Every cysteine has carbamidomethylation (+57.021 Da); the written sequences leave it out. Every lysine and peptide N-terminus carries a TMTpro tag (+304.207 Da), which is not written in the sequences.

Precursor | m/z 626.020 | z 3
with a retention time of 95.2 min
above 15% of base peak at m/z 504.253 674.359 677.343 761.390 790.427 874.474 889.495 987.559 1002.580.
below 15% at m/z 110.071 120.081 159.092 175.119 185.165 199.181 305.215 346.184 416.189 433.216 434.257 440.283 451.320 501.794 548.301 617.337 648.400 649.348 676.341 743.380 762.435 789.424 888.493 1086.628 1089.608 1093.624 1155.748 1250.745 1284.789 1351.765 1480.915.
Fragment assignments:
175.119	y1+ +R
346.184	y3+ +GN
433.216	y4+ +S
504.253	y5+ +A
617.337	y6+ +L
674.359	y7+ +G
761.390	y8+ +S
874.474	y9+ +L
987.559	y10+ +L
1086.628	y11+ +V
434.257	b1+ +E
548.301	b2+ +N
677.343	b3+ +E
790.427	b4+ +I
889.495	b5+ +V
1002.580	b6+ +L
416.189	y4-NH3+
743.380	y8-H2O+
649.348	a3+
762.435	a4+
305.215	intact tag
First choice: ENEIVLLSGLASGNR
Match probability: 0.99
Alternatives: none
Mods: only the fixed ones; Explained intensity: 87%; Backbone bonds with an ion: 13 of 14; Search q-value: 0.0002; From protein: A-kinase anchor protein SPHKAP (Sphkap, P0C6C0); Position in protein: 123-137; Observed mass: 1875.038 Da; Order taken from the database: G13-N14

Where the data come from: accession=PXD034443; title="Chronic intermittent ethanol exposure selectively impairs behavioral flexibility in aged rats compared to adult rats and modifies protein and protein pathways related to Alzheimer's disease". Species of origin: Rattus norvegicus. Conditions of this sample: material: hippocampus; time: young adult (8 weeks old at start); tmt mix: ethanol gavage and water gavage rats; fraction: 3. Digestion of the proteins employed trypsin. Spectra were acquired on Q Exactive HF.